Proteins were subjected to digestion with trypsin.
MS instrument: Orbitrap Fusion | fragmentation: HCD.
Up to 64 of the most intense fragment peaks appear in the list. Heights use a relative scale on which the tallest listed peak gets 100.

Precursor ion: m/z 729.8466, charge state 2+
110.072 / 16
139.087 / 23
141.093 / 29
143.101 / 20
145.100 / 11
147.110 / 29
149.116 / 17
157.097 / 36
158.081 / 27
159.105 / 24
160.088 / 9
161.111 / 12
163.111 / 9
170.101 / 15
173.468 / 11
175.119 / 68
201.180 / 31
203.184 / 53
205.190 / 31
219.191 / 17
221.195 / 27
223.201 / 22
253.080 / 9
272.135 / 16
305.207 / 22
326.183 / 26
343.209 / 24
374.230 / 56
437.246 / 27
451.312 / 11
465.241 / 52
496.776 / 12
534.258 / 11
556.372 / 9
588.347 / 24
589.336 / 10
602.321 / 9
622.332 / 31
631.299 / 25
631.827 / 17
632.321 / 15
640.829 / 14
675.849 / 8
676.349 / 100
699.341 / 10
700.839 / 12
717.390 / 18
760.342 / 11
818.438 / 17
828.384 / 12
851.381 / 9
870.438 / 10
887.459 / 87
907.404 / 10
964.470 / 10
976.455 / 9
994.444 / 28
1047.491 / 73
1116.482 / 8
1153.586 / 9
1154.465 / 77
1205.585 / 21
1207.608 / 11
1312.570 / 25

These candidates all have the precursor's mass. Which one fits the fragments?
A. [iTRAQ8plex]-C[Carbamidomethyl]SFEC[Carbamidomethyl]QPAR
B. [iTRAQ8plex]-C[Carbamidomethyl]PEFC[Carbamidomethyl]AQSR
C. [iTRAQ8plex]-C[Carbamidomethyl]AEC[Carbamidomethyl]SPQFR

A, that is, [iTRAQ8plex]-C[Carbamidomethyl]SFEC[Carbamidomethyl]QPAR. b and y ion matches: 10 for A, 3 for B and 3 for C.

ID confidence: good
Fragment assignments: 175.119 is y1 | 326.183 is y3-NH3 | 343.209 is y3 | 437.246 is a1 | 465.241 is b1 | 534.258 is b2-H2O | 631.299 is y5 | 699.341 is b3 | 760.342 is y6 | 828.384 is b4 | 907.404 is y7 | 994.444 is y8 | 1116.482 is b6